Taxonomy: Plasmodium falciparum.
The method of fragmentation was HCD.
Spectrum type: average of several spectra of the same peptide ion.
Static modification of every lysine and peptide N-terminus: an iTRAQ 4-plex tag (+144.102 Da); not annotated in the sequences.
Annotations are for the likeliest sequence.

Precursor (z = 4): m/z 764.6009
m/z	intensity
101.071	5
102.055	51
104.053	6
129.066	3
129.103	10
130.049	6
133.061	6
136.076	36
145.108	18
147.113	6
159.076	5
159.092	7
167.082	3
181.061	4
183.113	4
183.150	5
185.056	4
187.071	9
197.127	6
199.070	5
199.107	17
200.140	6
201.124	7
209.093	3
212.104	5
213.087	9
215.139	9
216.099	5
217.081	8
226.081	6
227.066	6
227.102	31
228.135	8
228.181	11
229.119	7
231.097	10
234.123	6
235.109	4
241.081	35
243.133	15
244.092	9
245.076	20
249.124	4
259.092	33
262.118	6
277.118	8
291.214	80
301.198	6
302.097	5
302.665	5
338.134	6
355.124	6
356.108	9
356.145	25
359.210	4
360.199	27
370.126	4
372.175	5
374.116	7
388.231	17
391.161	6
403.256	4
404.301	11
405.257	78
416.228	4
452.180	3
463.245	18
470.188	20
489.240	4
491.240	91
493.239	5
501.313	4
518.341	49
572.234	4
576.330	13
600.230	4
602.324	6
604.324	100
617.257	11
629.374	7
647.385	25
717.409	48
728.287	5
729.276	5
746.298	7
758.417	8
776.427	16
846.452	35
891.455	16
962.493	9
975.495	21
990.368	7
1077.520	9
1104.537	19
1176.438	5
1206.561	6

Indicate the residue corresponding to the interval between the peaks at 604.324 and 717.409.
The difference is 113.085, which corresponds to leucine or isoleucine (L/I), residue mass 113.084.

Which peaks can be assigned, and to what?
291.21: y1; 405.26: y2; 518.34: y3; 647.39: y4; 776.43: y5; 891.46: y6; 962.49: y7; 1077.52: y8; 1206.56: y9; 360.20: b2; 491.24: b3; 604.32: b4; 717.41: b5; 846.45: b6; 975.50: b7; 1104.54: b8; 388.23: y2-NH3; 501.31: y3-NH3; 629.37: y4-H2O; 758.42: y5-H2O; 463.25: a3; 576.33: a4; 159.08: DA-CO internal; 187.07: DA internal; 199.11: EP-CO internal; 200.14: LN-CO internal; 209.09: EP-H2O internal; 215.14: LE-CO internal; 216.10: EN-CO internal; 217.08: ED-CO internal; 226.08: EN-H2O internal; 227.07: ED-H2O internal; 227.10: EP internal; 228.14: LN internal; 231.10: EE-CO internal; 234.12: NF-CO internal; 241.08: EE-H2O internal; 243.13: LE internal; 244.09: EN internal; 245.08: ED internal; 249.12: FE-CO internal; 259.09: EE internal; 262.12: NF internal; 277.12: FE internal; 302.10: DAD internal; 338.13: EEP-H2O internal; 356.11: EED-H2O internal; 356.15: EEP internal; 372.18: LEE internal; 374.12: EED internal; 391.16: ENF internal; 470.19: PEEN internal; 617.26: PEENF internal; 746.30: PEENFE internal; 101.07: Imm-Q; 102.06: Imm-E; 104.05: Imm-M; 145.11: cleaved tag

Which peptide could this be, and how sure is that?
- SQMILEEEPEENFEEDADEELNK, probability 0.99